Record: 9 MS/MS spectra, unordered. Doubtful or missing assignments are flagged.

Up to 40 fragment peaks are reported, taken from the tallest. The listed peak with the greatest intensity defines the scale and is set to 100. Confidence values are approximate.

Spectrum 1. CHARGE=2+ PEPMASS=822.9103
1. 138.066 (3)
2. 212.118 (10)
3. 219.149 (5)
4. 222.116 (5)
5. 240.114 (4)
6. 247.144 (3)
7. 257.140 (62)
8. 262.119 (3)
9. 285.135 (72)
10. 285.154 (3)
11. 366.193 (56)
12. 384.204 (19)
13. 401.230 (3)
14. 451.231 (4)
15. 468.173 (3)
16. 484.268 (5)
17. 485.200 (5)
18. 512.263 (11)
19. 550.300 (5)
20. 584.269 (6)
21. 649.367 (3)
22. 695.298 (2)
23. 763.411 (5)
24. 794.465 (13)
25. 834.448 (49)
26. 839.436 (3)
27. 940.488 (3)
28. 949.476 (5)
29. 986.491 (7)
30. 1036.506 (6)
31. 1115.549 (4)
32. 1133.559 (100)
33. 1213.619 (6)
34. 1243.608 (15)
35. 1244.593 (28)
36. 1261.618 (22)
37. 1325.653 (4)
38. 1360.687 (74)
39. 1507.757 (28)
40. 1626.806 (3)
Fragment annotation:
  219.149 int. FV-CO
  247.144 int. FV
  257.140 a2
  285.135 b2
  285.154 int. ANV
  366.193 b3-H2O
  384.204 b3
  451.231 y3
  484.268 a4
  485.200 int. PSDAN
  512.263 b4
  550.300 y4
  584.269 int. PSDANV
  649.367 y5
  763.411 y6
  834.448 y7
  949.476 y8
  1036.506 y9
  1115.549 y10-H2O
  1133.559 y10
  1243.608 y11-H2O
  1244.593 y11-NH3
  1261.618 y11
  1360.687 y12
  1507.757 y13
Peptide: HFVQPSDANVVREF (0.99)
Precursor neutral mass: 1643.806 Da

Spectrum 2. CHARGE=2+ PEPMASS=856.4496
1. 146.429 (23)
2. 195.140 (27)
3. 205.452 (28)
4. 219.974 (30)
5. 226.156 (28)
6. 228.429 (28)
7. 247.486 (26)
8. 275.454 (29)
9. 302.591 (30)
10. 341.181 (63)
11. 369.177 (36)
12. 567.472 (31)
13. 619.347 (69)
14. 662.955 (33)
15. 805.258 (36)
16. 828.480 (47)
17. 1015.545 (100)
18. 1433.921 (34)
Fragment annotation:
  341.181 a4
  369.177 b4
  619.347 y5
  1015.545 y9
Peptide: (pyro)-QSAVSQLPADLPKIDF (0.60) / other (0.40)
Precursor neutral mass: 1710.885 Da

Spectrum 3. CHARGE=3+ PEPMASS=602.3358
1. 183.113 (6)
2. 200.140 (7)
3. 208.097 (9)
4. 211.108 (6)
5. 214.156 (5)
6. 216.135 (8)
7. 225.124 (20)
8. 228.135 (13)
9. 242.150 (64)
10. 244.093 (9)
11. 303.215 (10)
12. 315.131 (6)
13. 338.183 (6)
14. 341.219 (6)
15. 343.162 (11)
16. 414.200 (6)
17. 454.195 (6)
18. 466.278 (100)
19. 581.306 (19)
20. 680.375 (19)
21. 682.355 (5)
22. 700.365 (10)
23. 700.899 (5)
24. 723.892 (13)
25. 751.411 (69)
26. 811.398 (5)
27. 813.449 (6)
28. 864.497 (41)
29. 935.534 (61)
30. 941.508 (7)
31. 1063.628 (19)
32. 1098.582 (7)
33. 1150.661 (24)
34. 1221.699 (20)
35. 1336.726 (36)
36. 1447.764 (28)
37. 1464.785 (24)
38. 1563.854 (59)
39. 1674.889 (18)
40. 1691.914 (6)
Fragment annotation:
  200.140 int. KA
  214.156 a2
  216.135 int. SK
  225.124 b2-NH3
  228.135 int. QV
  242.150 b2
  244.093 int. QD
  315.131 int. QDA
  338.183 y2
  341.219 b3
  343.162 int. VQD
  414.200 int. VQDA
  466.278 y3
  581.306 y4
  680.375 y5
  723.892 y13-H2O^2
  751.411 y6
  864.497 y7
  935.534 y8
  941.508 b9
  1063.628 y9
  1150.661 y10
  1221.699 y11
  1336.726 y12
  1447.764 y13-NH3
  1464.785 y13
  1563.854 y14
  1674.889 y15-NH3
  1691.914 y15
Peptide: LQVQDASKAIAVDKRY (0.99)
Precursor neutral mass: 1803.986 Da

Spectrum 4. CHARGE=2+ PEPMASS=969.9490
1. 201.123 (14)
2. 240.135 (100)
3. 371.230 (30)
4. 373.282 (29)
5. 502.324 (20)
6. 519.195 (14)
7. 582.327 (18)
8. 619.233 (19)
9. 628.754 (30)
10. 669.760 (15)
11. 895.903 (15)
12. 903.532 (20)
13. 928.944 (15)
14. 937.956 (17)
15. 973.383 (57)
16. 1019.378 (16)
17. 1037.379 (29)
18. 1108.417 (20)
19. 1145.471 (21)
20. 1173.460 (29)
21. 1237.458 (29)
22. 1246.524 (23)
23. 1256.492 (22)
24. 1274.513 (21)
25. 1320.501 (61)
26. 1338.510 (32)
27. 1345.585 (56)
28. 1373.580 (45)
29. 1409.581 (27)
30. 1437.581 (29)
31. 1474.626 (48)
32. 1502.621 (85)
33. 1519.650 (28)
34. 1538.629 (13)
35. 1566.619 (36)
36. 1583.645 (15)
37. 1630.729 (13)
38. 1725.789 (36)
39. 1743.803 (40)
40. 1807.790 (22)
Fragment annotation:
  371.230 int. EKL
  373.282 y3
  502.324 y4
  519.195 b10^2
  619.233 b12^2
  669.760 b13^2
  937.956 precursor-CH4SO^2
  973.383 b10-CH4SO
  1019.378 b10-H2O
  1037.379 b10
  1108.417 b11
  1173.460 b12-CH4SO
  1237.458 b12
  1274.513 b13-CH4SO
  1320.501 b13-H2O
  1338.510 b13
  1373.580 b14-CH4SO
  1409.581 a14
  1437.581 b14
  1502.621 b15-CH4SO
  1538.629 a15
  1566.619 b15
  1743.803 b17-CH4SO
  1807.790 b17
Peptide: AM(ox)GSAC(cam)RDGDAETVEKLL (0.90)
Precursor neutral mass: 1937.883 Da

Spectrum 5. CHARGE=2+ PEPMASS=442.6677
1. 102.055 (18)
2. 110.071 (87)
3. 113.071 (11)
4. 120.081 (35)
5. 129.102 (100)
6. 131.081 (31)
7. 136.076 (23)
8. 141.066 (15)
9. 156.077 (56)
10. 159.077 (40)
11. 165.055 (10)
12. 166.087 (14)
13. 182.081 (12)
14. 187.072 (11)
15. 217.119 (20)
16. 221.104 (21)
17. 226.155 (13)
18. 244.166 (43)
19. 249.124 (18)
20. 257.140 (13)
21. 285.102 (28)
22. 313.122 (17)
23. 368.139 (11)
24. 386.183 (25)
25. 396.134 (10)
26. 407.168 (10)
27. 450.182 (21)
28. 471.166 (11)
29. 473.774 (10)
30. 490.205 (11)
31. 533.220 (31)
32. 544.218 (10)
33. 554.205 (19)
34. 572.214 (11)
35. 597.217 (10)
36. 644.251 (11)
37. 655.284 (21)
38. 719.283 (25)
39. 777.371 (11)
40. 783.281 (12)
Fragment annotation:
  102.055 E immonium
  110.071 H immonium
  120.081 F immonium
  131.081 a2
  141.066 b2-H2O
  159.077 b2
  166.087 y1
  249.124 y2-CH4SO
  313.122 y2
  386.183 y3-CH4SO
  450.182 y3
  471.166 int. GEM(ox)H
  533.220 y4-CH4SO
  544.218 a5
  554.205 b5-H2O
  572.214 b5
  597.217 y4
  719.283 y6-CH4SO
  783.281 y6
Peptide: TGEM(ox)HM(ox)F (0.99)
Precursor neutral mass: 883.321 Da

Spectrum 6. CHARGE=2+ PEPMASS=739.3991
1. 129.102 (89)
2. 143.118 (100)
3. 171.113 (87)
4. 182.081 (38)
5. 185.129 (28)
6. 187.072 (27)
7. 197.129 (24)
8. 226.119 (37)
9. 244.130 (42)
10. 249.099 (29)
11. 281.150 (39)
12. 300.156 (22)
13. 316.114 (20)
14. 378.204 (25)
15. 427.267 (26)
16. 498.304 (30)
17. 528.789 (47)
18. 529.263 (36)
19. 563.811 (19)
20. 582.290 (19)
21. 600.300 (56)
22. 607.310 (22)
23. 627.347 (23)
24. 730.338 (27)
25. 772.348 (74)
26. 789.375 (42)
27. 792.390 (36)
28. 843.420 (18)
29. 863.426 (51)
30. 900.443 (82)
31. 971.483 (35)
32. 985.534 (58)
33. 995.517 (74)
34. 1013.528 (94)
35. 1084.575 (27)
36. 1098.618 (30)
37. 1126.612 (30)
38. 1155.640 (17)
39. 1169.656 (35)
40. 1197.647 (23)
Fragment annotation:
  143.118 a2
  171.113 b2
  182.081 y1
  185.129 int. IA
  187.072 int. DA
  244.130 int. DK
  281.150 y2
  529.263 b5
  563.811 b11^2
  582.290 b6-H2O
  600.300 b6
  772.348 b8
  900.443 b9
  985.534 a10
  995.517 b10-H2O
  1013.528 b10
  1098.618 a11
  1126.612 b11
  1169.656 a12
  1197.647 b12
Peptide: GLDKDAGDKIIAVY (0.99)
Precursor neutral mass: 1476.784 Da

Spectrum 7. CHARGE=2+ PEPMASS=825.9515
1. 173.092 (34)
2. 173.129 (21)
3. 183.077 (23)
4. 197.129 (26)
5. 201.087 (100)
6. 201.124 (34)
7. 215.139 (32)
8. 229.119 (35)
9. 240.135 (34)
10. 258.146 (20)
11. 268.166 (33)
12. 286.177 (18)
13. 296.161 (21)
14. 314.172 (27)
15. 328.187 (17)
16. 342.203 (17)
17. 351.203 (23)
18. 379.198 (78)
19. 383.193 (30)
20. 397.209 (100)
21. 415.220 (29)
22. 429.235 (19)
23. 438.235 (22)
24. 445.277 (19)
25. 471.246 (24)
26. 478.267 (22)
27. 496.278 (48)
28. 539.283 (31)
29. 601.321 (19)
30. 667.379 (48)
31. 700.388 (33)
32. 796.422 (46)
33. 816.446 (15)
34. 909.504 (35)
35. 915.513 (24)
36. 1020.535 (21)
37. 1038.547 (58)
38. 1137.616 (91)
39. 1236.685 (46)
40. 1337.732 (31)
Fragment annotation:
  173.092 a2
  173.129 int. TV-CO
  183.077 b2-H2O
  197.129 int. LT-H2O
  201.087 b2
  201.124 int. TV
  215.139 int. LT
  229.119 int. VE
  240.135 int. EK-H2O
  258.146 int. EK
  286.177 a3
  296.161 b3-H2O
  314.172 b3
  328.187 int. VVE
  342.203 int. VEI
  351.203 y3
  397.209 b4-H2O
  415.220 b4
  429.235 int. TVVE
  438.235 y4
  445.277 int. KTSK
  471.246 int. VEIE
  496.278 b5-H2O
  539.283 y5
  667.379 y6
  796.422 y7
  909.504 y8
  1020.535 y9-H2O
  1038.547 y9
  1137.616 y10
  1236.685 y11
  1337.732 y12
Peptide: EALTVVEIEKTSKGF (0.99)
Precursor neutral mass: 1649.888 Da

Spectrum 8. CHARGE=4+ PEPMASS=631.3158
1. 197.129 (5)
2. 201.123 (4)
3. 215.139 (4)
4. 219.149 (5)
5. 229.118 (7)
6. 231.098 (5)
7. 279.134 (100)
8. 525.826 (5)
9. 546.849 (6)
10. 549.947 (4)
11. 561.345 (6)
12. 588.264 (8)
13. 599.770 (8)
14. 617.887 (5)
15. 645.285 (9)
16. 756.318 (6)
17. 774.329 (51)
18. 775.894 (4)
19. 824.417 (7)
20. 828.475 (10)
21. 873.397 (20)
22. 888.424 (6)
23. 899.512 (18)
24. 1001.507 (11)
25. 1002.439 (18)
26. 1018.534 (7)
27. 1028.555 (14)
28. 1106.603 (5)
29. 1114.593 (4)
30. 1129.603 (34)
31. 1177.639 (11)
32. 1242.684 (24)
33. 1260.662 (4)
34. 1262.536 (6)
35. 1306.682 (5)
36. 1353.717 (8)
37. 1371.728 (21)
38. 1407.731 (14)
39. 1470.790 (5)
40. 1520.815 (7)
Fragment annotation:
  197.129 int. LT-H2O
  201.123 int. EV-CO
  215.139 int. LT
  229.118 int. EV
  231.098 int. TE
  279.134 y2
  588.264 b5
  645.285 b6
  756.318 b7-H2O
  774.329 b7
  873.397 b8
  1002.439 b9
  1106.603 y9
  1177.639 y10
  1306.682 y11
  1407.731 y12
  1520.815 y13
Peptide: KTENDGEVELTEAGPRFELKPY (0.90)
Precursor neutral mass: 2521.234 Da

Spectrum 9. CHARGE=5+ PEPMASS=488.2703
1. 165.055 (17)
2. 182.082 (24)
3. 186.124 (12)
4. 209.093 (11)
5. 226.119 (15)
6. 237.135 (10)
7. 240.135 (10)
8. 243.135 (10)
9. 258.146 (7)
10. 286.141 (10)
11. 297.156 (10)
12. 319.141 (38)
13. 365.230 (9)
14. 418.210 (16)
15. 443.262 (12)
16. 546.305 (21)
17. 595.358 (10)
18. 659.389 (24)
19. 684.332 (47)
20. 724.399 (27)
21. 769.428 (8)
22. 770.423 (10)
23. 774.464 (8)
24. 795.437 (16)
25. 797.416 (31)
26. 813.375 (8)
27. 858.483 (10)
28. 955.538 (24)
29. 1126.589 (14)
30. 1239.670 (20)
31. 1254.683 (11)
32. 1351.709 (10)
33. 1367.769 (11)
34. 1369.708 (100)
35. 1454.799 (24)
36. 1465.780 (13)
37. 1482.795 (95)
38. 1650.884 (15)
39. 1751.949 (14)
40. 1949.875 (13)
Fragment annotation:
  182.082 y1
  186.124 int. KG
  226.119 b2-H2O
  237.135 int. VH
  240.135 int. KE-H2O
  258.146 int. KE
  297.156 int. PAQ
  319.141 y2
  365.230 int. KVH
  418.210 y3
  443.262 int. GKKE
  546.305 y4
  659.389 y5
  684.332 int. PSRVED
  770.423 y6-NH3
  858.483 y7
  955.538 y8
  1254.683 b11
  1351.709 b12-H2O
  1369.708 b12
  1454.799 a13
  1465.780 b13-NH3
  1482.795 b13
  1650.884 b15
  1751.949 y15
Peptide: DKGKKEPSRVEDLPAQIKVHY (0.99)
Precursor neutral mass: 2436.315 Da

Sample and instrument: Derived from Caenorhabditis elegans. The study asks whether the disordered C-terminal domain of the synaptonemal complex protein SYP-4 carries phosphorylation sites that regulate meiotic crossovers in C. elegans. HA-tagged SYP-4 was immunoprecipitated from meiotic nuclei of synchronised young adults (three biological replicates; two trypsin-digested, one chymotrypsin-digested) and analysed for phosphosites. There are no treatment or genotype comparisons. Digestion was done with chymotrypsin.